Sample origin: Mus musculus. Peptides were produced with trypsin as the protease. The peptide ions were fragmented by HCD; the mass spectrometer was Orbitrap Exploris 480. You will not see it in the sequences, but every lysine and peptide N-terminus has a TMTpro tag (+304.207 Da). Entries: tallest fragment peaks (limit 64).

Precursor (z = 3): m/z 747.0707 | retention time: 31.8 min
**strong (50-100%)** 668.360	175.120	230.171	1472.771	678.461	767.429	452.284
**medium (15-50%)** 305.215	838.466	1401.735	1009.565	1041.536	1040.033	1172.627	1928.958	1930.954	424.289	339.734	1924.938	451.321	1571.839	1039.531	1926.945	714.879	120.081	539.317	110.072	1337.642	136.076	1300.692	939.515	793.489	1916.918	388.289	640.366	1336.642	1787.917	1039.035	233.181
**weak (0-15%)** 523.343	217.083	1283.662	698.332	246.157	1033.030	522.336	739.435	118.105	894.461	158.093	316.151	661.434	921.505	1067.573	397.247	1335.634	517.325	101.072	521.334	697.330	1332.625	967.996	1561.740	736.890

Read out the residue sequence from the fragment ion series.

A precursor at m/z 747.0707 with charge 3+ means a neutral mass of 2238.190 Da.

y series, C-terminal end first, starting from the mass of water plus a proton (19.018):
y1 175.120: +156.102 = R
y2 246.157: +71.037 = A
y3 678.461: +432.304 = K(+304.21)
y4 793.489: +115.028 = D
y6 1009.565: +216.076 = a gap (could be C + L/I, or D + T, or E + S, in either order)
y7 1172.627: +163.062 = Y
y8 1300.692: +128.065 = Q
y9 1401.735: +101.043 = T
y10 1472.771: +71.036 = A
y11 1571.839: +99.068 = V
y13 1787.917: +216.078 = a gap (could be C + L/I, or D + T, or E + S, in either order)
MH+ minus the last y ion: 451.28 = F with the terminal +304.21

b ions read from the N-terminal end; the starting point is a proton (1.007):
b1 452.284: +451.277 = F with the terminal +304.21
b2 539.317: +87.033 = S
b3 668.360: +129.043 = E
b4 767.429: +99.069 = V
b5 838.466: +71.037 = A
b6 939.515: +101.049 = T
b7 1067.573: +128.058 = Q
b? 1561.740: +494.167 = residues left unassigned
Whole peptide (MH+, less water) minus the last b ion: 659.45 = residues left unassigned

Sequence with mass gaps: FSEVATQY{216.076}DKAR.

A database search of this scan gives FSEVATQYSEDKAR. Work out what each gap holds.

SE weighs 216.075, for the gap of 216.076.
Its calculated mass is 2238.178 Da, and the precursor gives 2238.190.

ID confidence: 99%
Ion assignments: 101.072 is imm(Q) | 120.081 is imm(F) | 136.076 is imm(Y) | 158.093 is y1-17 | 175.120 is y1 | 217.083 is int. SE | 246.157 is y2 | 305.215 is tag ion | 316.151 is int. SEV | 339.734 is y3^2+ | 397.247 is y4^2+ | 424.289 is a1 | 452.284 is b1 | 539.317 is b2 | 640.366 is a3 | 661.434 is y3-17 | 668.360 is b3 | 678.461 is y3 | 736.890 is y10^2+ | 739.435 is a4 | 767.429 is b4 | 793.489 is y4 | 838.466 is b5 | 894.461 is y13^2+ | 921.505 is b6-18 | 939.515 is b6 | 1009.565 is y6 | 1067.573 is b7 | 1172.627 is y7 | 1283.662 is y8-17 | 1300.692 is y8 | 1401.735 is y9 | 1472.771 is y10 | 1561.740 is b11 | 1571.839 is y11 | 1787.917 is y13